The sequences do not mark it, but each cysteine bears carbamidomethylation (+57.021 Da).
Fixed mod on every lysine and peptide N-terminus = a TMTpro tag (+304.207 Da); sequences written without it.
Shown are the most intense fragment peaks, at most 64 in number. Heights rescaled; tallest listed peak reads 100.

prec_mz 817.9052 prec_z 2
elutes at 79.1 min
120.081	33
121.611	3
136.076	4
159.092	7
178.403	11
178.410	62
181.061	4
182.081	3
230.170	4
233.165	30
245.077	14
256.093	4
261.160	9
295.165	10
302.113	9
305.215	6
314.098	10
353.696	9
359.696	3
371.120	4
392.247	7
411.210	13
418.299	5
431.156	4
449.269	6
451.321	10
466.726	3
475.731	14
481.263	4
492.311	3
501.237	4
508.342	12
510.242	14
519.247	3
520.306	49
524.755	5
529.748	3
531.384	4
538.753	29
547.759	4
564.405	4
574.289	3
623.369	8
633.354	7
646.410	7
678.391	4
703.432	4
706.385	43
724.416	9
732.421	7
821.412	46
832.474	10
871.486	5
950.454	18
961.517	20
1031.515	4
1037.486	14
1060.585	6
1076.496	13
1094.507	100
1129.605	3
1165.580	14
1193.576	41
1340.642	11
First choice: SGAWDESGVFIY [firm]
Modified residues: only the fixed ones | Formula: C70[13C]7H108N14[15N]2O23 | Error: +0.6 ppm | Explained intensity: 60% | Cleavages seen: 11 of 11 | Protein: Coatomer subunit alpha (COPA, P53621) | Organism: Homo sapiens | Observed mass: 1633.796 Da
What each peak is: 120.081 is imm. F, 136.076 is imm. Y, 159.092 is imm. W, 182.081 is y1, 233.165 is FI-CO internal, 245.077 is DE internal, 261.160 is FI internal, 295.165 is y2, 302.113 is WD internal, 305.215 is cleaved tag, 392.247 is b1, 431.156 is WDE internal, 449.269 is b2, 492.311 is a3, 520.306 is b3, 678.391 is a4, 706.385 is b4, 821.412 is b5, 950.454 is b6, 1037.486 is b7, 1076.496 is b8-H2O, 1094.507 is b8, 1165.580 is a9, 1193.576 is b9, 1340.642 is b10

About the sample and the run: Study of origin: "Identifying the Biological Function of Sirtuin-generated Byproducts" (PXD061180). Biological source: Homo sapiens. The sample: strain: HCT116; material: cell lysate; extract: soluble fraction after 48-58 °C heat gradient; multiplexed treatments: water control, O-acetyl-ADP-ribose, ADP-ribose, nicotinamide, NAD, AMP (1 mM each). Protease used: trypsin. Measured on Orbitrap Fusion Lumos (HCD).